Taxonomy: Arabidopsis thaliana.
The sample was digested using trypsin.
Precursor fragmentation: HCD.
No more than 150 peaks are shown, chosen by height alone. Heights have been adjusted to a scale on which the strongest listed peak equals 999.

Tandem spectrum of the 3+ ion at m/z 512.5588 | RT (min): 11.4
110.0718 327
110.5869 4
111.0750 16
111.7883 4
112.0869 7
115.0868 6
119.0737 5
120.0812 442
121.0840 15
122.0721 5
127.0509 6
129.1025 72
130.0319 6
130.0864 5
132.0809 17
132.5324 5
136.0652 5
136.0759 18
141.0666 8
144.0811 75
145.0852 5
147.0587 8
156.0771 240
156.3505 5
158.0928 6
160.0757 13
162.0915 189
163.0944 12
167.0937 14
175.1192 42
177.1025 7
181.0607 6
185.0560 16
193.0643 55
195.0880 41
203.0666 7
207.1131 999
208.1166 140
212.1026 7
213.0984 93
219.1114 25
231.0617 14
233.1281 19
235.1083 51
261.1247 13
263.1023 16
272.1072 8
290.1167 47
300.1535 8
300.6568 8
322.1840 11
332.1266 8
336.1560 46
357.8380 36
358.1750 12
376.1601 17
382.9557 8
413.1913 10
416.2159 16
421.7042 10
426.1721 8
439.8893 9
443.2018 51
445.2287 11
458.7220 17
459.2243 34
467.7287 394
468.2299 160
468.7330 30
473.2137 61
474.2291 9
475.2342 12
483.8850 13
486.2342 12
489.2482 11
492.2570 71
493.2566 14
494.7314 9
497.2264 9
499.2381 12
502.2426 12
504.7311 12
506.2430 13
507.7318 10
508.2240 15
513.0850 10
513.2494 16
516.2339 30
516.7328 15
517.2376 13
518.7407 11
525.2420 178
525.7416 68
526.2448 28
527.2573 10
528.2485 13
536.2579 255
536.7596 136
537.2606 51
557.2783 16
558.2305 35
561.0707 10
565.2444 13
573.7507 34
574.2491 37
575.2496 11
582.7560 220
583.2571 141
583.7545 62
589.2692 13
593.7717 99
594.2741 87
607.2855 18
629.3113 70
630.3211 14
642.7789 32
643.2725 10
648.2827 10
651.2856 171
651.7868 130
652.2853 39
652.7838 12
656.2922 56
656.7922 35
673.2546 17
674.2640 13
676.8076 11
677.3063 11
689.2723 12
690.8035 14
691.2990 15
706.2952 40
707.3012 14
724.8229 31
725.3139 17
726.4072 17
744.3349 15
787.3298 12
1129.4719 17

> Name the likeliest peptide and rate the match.
#1 SFDDGNRDRPYGH (0.99)

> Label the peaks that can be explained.
y1 (156.08); y2 (213.10); y3 (376.16); y4 (473.21); y5 (629.31); y6 (744.33); y9^2 (536.26); y10^2 (593.77); y11^2 (651.29); y12^2 (724.82); b2 (235.11); b12^2 (690.80); y2-18 (195.09); y8-17^2 (499.24); y9-18^2 (527.26); y11-17^2 (642.78); b3-18 (332.13); a2 (207.11); int(DD-28) (203.07); int(DD) (231.06); int(PY-28) (233.13); int(PY) (261.12); int(FD) (263.10); int(DGNR) (443.20); imm(H) (110.07); imm(R-17) (112.09); imm(F) (120.08); imm(Y) (136.08); imm(H) 13C (111.08); imm(F) 13C (121.08); a2 13C (208.12); y9^2 13C (536.76); y9^2 13C2 (537.26); y10^2 13C (594.27); y11^2 13C (651.79); y11^2 13C2 (652.29); y11^2 13C3 (652.78); b12^2 13C (691.30)

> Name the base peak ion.
The signal at m/z 207.1131 corresponds to a2, namely the first 2 residues (SF), charge 1+, minus CO.

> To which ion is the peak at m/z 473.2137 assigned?
m/z 473.2137 is y4: the last 4 residues (PYGH), charge 1+.

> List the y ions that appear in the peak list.
y1, y2, y3, y4, y5, y6, y9, y10, y11 and y12.

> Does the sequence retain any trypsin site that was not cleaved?
Number missed: 1, directly after R7.